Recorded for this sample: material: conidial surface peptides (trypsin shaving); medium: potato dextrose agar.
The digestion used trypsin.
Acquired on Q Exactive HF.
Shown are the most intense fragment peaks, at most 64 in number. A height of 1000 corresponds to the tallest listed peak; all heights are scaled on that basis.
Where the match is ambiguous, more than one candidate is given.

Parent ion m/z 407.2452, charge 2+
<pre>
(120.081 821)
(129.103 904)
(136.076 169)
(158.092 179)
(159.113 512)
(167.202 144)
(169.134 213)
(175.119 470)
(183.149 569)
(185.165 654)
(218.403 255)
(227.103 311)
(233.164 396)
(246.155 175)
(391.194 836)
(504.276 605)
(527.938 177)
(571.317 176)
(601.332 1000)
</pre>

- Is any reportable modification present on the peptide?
  No, nothing to report.

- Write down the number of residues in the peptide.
  It has 7 residues.

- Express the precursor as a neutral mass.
  Result 812.476 Da; calc: (m/z − 1.00728) × 2.

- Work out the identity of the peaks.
  - y1, 175.12
- y3, 391.19
- y4, 504.28
- y5, 601.33
- y1-NH3, 158.09
- a2, 185.17

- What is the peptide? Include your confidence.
  VIPISER
Probability: 95%
Other candidates: none

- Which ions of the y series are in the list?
  y1, y3, y4 and y5.

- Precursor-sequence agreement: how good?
  By calculation the m/z is 407.2451, which means an error of +0.3 ppm.

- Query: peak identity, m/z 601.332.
  The ion at m/z 601.332 is y5, corresponding to the last 5 residues (PISER), charge 1+.